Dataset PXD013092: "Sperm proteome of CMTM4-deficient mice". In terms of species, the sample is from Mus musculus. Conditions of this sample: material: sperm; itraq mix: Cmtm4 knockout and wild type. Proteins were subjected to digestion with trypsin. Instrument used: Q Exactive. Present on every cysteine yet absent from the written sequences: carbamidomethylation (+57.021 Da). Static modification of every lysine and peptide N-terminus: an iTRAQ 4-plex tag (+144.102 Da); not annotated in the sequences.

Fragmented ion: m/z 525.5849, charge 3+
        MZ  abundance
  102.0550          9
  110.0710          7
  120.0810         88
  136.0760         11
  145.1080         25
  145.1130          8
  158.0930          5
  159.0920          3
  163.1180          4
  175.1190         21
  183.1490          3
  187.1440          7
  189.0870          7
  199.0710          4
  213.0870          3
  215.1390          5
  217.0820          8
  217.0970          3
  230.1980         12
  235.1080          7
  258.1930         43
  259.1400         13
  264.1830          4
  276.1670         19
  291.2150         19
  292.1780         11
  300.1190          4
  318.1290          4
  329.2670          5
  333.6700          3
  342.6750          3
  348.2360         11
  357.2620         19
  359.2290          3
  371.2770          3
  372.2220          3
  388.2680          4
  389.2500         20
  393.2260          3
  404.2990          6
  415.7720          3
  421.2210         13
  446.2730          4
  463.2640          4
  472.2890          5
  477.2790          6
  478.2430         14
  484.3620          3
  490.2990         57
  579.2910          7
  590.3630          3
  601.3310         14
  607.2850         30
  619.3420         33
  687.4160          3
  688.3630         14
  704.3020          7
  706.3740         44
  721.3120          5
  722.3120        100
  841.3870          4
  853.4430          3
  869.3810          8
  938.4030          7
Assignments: 175.1190 is y1, 276.1670 is y2, 389.2500 is y3, 490.2990 is y4, 619.3420 is y5, 706.3740 is y6, 853.4430 is y7, 292.1780 is b1, 421.2210 is b2, 478.2430 is b3, 607.2850 is b4, 722.3120 is b5, 869.3810 is b6, 158.0930 is y1-NH3, 259.1400 is y2-NH3, 372.2220 is y3-NH3, 472.2890 is y4-H2O, 601.3310 is y5-H2O, 688.3630 is y6-H2O, 704.3020 is b5-H2O, 938.4030 is b7-H2O, 264.1830 is a1, 393.2260 is a2, 579.2910 is a4, 841.3870 is a6, 187.1440 is internal TL-CO, 189.0870 is internal SE-CO, 199.0710 is internal SE-H2O, 215.1390 is internal TL, 217.0820 is internal SE, 217.0970 is internal FS-H2O, 235.1080 is internal FS, 300.1190 is internal SET-H2O, 318.1290 is internal SET, 102.0550 is imm. E, 120.0810 is imm. F, 145.1080 is intact tag
Best match: FEGEDFSETLTR - very high
Modified residues: only the fixed ones | Error: -3.4 ppm | Matched intensity: 76% | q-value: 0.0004 | Organism: Mus musculus | Stretches of unproven order: none